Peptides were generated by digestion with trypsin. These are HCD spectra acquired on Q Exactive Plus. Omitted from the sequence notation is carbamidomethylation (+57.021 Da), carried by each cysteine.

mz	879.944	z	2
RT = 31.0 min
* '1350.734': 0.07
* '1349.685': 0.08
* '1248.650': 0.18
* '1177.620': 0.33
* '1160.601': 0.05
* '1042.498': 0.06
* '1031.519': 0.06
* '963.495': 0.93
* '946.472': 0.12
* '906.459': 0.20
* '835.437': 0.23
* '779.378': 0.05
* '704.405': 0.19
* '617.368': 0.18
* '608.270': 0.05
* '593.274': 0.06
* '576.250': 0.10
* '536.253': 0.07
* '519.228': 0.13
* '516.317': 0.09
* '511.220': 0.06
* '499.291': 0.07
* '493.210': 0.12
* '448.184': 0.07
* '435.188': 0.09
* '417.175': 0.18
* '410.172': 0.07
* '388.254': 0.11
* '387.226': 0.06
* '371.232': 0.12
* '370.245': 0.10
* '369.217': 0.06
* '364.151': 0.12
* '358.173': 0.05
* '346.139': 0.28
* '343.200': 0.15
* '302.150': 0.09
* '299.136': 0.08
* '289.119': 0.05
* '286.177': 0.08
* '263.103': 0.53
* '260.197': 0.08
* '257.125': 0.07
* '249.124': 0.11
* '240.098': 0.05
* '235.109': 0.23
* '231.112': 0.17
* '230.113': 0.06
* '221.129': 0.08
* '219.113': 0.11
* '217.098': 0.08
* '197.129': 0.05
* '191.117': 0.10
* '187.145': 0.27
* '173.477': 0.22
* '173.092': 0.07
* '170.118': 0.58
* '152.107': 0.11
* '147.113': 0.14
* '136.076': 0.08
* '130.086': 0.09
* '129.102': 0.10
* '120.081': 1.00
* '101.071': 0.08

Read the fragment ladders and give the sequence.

A neutral mass of 1757.873 Da follows from the precursor at m/z 879.944 with charge 2+.

y series from the C-terminal end, starting value H2O + H+ (19.018):
y1 147.113: +128.095 = K
y2 260.197: +113.084 = L/I
y3 388.254: +128.057 = Q
y4 516.317: +128.063 = Q
y5 617.368: +101.051 = T
y6 704.405: +87.037 = S
y7 835.437: +131.032 = M
y8 906.459: +71.022 = A
y9 963.495: +57.036 = G
y 1177.620: +214.125 = maybe L/I + T; order not shown
y 1248.650: +71.030 = A
y 1349.685: +101.035 = T
Last y ion to whole peptide (MH+): 409.20 = a stretch that the mass alone does not identify

We read the b series from the N-terminus, starting from a proton (1.007):
b2 263.103: +262.096 = maybe D + F, or M + M; order not shown
b3 410.172: +147.069 = F
b4 511.220: +101.048 = T

Partial sequence: [262.096 Da]FTA[214.125 Da]GAMSTQQLK. Leu and Ile weigh the same, so both are written L.

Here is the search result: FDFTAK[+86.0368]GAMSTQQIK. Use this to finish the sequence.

The gap of 262.096 is FD, calculated 262.095.
The gap of 214.125 is K[+86.0368], calculated 214.132.
Calculated mass 1757.866 Da; observed 1757.873 Da.

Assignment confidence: 0.90
Fragment matches: {"y1": 147.113, "y2": 260.197, "y3": 388.254, "y4": 516.317, "y5": 617.368, "y6": 704.405, "y7": 835.437, "y8": 906.459, "y9": 963.495, "y10": 1177.620, "y11": 1248.650, "y12": 1349.685, "b2": 263.103, "b3": 410.172, "b4": 511.220, "y1-H2O": 129.102, "y1-NH3": 130.086, "y3-H2O": 370.245, "y3-NH3": 371.232, "y4-NH3": 499.291, "y9-NH3": 946.472, "y10-NH3": 1160.601, "b4-H2O": 493.210, "a2": 235.109, "int TA": 173.092, "int FT-CO": 221.129, "int TQ": 230.113, "int FT-H2O": 231.112, "int FT": 249.124, "int QQ": 257.125, "int AK[+86.0368]": 286.177, "int AK[+86.0368]G": 343.200, "int DFT-H2O": 346.139, "int TQQ": 358.173, "int DFT": 364.151, "int TAK[+86.0368]-H2O": 369.217, "int TAK[+86.0368]": 387.226, "int DFTA": 435.188, "int MSTQ": 448.184, "immonium Q": 101.071, "immonium F": 120.081}